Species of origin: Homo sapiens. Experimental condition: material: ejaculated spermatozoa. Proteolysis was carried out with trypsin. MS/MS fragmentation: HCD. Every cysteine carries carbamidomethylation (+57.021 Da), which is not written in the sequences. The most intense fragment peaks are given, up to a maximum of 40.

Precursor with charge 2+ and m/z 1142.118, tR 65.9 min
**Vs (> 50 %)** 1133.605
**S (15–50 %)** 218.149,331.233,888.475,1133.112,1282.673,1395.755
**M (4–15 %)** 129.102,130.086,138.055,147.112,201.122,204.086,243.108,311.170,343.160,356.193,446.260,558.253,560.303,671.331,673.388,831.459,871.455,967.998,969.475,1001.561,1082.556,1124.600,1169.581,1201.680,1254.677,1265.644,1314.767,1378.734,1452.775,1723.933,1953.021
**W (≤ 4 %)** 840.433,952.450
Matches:
1. QNIAQREEISILGGTLNDLAK (99%)
Molecular formula: C97H167N29O34; Calculated monoisotopic mass: 2282.2230 Da; Bonds covered: 15 of 20; Organism: Homo sapiens; Order not fixed by the main ion series: Q1-N2, A4-E7, G14-T15
Fragment ions:
ion	m/z
y1	147.112
y2	218.149
y3	331.233
y4	446.260
y5	560.303
y6	673.388
y8	831.459
y9	888.475
y10	1001.561
y12	1201.680
y13	1314.767
b2	243.108
b3	356.193
b7	840.433
b8	969.475
b9	1082.556
b10	1169.581
b11	1282.673
b12	1395.755
b13	1452.775
b16	1723.933
b18	1953.021
y1-H2O	129.102
y1-NH3	130.086
y2-NH3	201.122
y9-NH3	871.455
b8-NH3	952.450
b11-NH3	1265.644
b12-NH3	1378.734
b18-H2O^2	967.998
a11	1254.677
parent-H2O^2	1133.112
parent-NH3^2	1133.605
internal LND	343.160